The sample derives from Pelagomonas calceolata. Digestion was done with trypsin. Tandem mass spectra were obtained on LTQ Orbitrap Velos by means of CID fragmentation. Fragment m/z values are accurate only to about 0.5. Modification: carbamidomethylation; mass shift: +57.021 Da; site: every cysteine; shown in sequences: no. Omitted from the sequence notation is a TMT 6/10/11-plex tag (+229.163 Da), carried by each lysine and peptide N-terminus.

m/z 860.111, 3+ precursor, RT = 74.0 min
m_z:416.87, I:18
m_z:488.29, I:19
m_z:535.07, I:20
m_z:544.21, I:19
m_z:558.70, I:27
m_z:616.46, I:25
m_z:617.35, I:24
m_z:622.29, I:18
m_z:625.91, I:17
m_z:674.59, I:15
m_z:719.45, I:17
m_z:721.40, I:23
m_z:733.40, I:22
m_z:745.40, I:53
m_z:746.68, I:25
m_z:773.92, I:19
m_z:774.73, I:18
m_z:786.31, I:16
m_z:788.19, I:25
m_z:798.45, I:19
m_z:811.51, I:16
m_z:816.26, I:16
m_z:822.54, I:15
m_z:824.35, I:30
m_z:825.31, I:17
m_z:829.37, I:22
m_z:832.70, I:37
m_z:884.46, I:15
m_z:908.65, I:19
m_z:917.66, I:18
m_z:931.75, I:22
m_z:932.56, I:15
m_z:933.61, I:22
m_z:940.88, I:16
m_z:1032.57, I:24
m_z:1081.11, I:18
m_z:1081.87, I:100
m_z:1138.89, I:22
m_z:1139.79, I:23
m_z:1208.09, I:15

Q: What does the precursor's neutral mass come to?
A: 2577.311 Da. Working: subtract the proton mass 1.00728 from the m/z, then multiply by 3.

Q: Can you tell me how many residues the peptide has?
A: Number of residues: 21.

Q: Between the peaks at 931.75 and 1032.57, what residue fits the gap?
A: Gap: 100.82 | Match: threonine (T) | Residue mass: 101.05

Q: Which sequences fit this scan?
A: STESVVTSLLNDATWEQALER (prob. 99%)

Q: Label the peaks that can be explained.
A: y4 = 488.29, y5 = 616.46, b5 = 733.40, y6 = 745.40, b13++ = 773.92, b6 = 832.70, b15-H2O++ = 908.65, b15++ = 917.66, y7 = 931.75, y7 M+1 = 932.56, b7 = 933.61, y8 = 1032.57, y19++ = 1081.11, b18++ = 1081.87

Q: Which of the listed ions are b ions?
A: b5, b6, b7, b13, b15 and b18.

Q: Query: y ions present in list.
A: y4, y5, y6, y7, y8 and y19.